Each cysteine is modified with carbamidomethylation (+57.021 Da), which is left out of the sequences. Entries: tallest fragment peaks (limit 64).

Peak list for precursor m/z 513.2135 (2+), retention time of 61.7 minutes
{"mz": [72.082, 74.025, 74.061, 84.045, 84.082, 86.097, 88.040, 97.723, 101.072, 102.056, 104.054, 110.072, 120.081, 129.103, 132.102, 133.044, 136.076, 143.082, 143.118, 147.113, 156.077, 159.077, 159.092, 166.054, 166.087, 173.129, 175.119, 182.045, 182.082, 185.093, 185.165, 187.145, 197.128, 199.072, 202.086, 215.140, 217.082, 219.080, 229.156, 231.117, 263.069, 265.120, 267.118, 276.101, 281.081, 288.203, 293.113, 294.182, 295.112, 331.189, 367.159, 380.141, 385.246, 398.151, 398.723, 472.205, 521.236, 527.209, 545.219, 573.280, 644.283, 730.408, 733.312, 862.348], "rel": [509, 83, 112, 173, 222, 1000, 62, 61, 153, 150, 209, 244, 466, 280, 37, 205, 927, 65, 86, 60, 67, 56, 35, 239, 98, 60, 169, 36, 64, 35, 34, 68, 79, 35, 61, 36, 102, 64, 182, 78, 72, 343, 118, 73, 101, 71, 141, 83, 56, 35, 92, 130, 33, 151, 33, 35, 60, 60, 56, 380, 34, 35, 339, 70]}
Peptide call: YECPWDR
Confidence: 0.95
Not ruled out: none close
PTMs: only the fixed ones; Molecular formula: C45H60N12O14S; Monoisotopic mass: 1024.4073 Da; Mass error: +5.0 ppm; Cleavages seen: 4 of 6; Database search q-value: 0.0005; Observed mass: 1024.412 Da; Termini: one end was not made by the enzyme; Residues the ladder does not order: P4-D6
Assignments: {"136.076": "imm. Y", "573.280": "y4", "265.120": "a2", "733.312": "y5", "133.044": "imm. C(cam)", "84.045": "imm. E-H2O", "175.119": "y1", "102.056": "imm. E", "293.113": "b2", "367.159": "y5++", "862.348": "y6", "88.040": "imm. D", "159.092": "imm. W"}

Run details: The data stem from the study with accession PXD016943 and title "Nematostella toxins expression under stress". The sample was sourced from Nematostella vectensis. Experimental condition: material: whole polyps (3 females pooled); strain: North Carolina population; treatment: control (20 °C, normal conditions). Digestion enzyme: trypsin. Instrument used: Q Exactive. Fragmentation used: HCD.